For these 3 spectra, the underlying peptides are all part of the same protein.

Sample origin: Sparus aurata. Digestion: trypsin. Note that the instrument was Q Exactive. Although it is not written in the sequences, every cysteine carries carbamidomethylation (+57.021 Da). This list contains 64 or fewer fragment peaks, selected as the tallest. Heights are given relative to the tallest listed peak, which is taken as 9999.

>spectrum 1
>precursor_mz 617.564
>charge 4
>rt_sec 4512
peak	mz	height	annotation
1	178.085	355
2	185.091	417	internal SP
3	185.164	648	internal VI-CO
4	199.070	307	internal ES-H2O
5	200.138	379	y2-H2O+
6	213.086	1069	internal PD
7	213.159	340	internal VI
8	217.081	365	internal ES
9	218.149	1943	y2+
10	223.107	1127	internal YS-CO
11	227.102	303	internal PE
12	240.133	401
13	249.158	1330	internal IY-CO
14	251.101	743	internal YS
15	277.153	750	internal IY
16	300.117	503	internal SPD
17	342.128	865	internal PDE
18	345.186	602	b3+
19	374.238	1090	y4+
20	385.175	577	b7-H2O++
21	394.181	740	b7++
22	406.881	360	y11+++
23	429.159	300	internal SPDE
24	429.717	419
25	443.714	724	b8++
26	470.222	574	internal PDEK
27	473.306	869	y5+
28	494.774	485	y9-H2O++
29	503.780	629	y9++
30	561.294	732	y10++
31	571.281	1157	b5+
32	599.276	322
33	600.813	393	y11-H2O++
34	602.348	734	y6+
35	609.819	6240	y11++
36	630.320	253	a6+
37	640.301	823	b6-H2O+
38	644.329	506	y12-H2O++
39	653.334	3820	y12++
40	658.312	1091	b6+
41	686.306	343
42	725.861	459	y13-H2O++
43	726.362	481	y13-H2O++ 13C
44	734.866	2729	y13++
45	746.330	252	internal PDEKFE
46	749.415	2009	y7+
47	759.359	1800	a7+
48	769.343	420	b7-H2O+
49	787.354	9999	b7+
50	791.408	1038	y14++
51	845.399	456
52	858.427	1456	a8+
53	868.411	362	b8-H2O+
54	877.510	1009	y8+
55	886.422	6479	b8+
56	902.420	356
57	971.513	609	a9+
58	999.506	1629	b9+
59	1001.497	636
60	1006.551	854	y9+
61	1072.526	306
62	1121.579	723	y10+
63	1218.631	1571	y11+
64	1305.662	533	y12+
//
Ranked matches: {"TSRPESEVIYSPDEKFEVGVAK": 0.99}

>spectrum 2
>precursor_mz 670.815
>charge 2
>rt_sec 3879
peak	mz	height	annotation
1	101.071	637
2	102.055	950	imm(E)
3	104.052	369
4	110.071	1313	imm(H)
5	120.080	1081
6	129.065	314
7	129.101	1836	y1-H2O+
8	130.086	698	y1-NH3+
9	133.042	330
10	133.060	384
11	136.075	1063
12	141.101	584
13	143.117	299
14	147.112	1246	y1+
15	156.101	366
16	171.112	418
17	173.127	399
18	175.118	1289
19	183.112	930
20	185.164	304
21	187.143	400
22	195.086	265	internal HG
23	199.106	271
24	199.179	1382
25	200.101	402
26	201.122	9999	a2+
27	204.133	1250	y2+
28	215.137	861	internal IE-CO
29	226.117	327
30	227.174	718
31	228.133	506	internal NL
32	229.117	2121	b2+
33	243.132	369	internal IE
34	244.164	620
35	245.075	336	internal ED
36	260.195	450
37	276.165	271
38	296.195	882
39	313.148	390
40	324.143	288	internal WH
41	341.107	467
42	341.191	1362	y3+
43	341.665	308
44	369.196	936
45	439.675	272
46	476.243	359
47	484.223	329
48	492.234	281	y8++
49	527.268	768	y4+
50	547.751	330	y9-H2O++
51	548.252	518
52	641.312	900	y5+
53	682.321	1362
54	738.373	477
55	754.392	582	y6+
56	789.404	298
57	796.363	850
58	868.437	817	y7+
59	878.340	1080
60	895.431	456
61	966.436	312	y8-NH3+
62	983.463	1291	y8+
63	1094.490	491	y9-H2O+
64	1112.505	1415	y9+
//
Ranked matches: {"DIEDNLNWHGK": 0.99}

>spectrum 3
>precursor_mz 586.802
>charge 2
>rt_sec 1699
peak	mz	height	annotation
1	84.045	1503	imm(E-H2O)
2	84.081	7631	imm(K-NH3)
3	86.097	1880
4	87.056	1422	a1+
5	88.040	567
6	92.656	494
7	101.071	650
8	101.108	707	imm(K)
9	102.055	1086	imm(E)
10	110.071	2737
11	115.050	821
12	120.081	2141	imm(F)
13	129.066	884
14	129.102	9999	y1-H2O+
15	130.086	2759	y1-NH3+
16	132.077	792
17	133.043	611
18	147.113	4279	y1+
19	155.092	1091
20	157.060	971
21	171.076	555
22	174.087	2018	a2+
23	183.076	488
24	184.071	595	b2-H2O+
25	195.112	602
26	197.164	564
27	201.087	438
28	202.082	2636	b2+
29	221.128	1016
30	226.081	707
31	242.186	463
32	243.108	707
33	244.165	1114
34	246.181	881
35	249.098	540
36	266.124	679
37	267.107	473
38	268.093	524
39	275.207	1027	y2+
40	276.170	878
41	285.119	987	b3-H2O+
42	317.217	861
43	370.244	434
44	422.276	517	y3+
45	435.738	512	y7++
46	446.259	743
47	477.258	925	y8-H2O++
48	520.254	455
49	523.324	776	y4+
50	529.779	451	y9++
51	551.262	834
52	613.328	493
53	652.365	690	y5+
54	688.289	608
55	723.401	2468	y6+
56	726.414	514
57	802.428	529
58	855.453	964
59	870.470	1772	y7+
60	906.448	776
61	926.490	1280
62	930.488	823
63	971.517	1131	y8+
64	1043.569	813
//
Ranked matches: {"NSTFAETFKK": 0.99}

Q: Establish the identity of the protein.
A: Transketolase (TKTL2, A0A671USA3).

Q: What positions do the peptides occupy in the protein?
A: DIEDNLNWHGK (258-268), NSTFAETFKK (353-362), TSRPESEVIYSPDEKFEVGVAK (481-502).

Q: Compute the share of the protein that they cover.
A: They cover 43 of 632 residues (7%).